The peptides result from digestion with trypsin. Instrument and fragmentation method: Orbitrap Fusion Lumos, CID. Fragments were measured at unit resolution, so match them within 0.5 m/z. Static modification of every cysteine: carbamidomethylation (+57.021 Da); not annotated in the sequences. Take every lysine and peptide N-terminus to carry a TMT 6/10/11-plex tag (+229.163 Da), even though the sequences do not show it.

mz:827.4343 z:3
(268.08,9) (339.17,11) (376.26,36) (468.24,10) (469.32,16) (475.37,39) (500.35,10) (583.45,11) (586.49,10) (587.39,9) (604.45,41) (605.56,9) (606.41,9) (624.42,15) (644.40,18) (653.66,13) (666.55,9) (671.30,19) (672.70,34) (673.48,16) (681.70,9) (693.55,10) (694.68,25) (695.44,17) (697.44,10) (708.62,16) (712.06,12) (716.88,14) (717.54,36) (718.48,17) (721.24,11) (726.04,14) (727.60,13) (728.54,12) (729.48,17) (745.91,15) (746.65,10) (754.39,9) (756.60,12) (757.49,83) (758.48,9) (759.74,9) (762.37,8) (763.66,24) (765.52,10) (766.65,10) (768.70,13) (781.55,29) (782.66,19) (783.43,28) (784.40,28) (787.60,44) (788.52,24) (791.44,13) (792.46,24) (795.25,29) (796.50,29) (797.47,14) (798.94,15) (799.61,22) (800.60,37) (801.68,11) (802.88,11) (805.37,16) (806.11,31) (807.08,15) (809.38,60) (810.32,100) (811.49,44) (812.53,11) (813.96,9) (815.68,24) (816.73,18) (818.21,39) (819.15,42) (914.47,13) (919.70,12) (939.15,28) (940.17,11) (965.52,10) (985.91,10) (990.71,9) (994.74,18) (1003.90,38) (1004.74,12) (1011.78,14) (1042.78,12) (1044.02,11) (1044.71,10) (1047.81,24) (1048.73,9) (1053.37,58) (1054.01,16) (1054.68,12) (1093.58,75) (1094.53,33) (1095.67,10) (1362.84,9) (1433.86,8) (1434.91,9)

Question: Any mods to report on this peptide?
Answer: No, nothing to report.

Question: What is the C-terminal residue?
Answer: That is lysine (K).

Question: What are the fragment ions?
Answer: 376.26 [y1], 475.37 [y2], 604.45 [y3], 717.54 [y4], 919.70 [y6], 990.71 [y7], 694.68 [y12++], 809.38 [y14++], 1054.01 [y20++], 965.52 [b9], 1093.58 [b10], 745.91 [b15++], 781.55 [b16++], 939.15 [b19++], 1003.90 [b20++], 1053.37 [b21++], 605.56 [y3 M+1], 718.48 [y4 M+1], 1094.53 [b10 M+1]

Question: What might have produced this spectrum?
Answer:
1. SGGGTSSTTQPTAAGASDLEVK 0.99

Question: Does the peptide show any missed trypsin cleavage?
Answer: Zero.

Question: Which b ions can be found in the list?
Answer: b9, b10, b15, b16, b19, b20 and b21.

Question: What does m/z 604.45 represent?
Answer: You are looking at y3 at m/z 604.45, which corresponds to the last 3 residues (EVK), charge 1+.